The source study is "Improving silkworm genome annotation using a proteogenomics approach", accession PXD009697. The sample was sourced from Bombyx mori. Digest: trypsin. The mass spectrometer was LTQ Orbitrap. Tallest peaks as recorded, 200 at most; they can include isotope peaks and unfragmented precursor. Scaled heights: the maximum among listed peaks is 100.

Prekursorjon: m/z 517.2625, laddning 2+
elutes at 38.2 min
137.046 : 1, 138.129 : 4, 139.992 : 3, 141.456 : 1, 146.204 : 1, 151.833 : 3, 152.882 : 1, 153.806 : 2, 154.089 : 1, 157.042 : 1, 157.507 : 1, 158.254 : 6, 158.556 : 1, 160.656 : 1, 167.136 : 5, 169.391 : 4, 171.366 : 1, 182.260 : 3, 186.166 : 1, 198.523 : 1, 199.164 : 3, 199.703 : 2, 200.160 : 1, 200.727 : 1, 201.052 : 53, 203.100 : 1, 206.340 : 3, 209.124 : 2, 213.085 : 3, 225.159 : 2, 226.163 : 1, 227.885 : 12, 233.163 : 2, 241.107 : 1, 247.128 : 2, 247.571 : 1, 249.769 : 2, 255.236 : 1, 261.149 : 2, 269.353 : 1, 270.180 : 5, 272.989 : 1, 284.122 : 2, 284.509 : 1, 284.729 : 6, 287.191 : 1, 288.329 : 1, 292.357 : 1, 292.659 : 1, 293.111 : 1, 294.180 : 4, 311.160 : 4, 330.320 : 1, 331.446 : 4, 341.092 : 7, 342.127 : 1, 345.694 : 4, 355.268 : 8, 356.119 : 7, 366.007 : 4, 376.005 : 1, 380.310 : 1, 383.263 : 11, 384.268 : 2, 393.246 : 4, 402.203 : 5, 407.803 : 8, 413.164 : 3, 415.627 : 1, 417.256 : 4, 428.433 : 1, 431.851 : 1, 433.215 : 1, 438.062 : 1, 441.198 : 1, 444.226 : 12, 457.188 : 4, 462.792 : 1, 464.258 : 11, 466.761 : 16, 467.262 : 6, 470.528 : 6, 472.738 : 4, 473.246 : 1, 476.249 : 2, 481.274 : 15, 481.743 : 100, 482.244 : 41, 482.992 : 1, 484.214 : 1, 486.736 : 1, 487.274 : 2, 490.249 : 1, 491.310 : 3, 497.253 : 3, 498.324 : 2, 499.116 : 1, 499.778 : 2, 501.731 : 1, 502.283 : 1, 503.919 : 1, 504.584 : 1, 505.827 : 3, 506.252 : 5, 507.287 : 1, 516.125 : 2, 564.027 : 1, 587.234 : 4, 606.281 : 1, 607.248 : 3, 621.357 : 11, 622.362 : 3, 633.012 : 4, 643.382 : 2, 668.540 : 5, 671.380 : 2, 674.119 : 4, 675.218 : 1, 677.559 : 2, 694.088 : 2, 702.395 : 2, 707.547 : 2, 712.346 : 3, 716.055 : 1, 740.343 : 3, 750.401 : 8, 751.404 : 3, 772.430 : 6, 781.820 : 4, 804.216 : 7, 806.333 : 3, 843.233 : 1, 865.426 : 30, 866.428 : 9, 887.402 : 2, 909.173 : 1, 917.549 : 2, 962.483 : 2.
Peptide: APDQ(deam)VEVFK - 0.99
Mass error: -2.3 ppm | Measured neutral mass: 1032.510 Da
Annotation: 294.180 [y2] | 393.246 [y3] | 621.357 [y5] | 750.401 [y6] | 865.426 [y7] | 433.215 [y7^2] | 962.483 [y8] | 481.743 [y8^2] | 284.122 [b3] | 413.164 [b4] | 740.343 [b7] | 887.402 [b8] | 472.738 [y8-H2O^2] | 712.346 [a7] | 342.127 [PDQ(deam) internal] | 441.198 [PDQ(deam)V internal] | 482.244 [y8^2+i] | 622.362 [y5+i] | 751.404 [y6+i] | 866.428 [y7+i]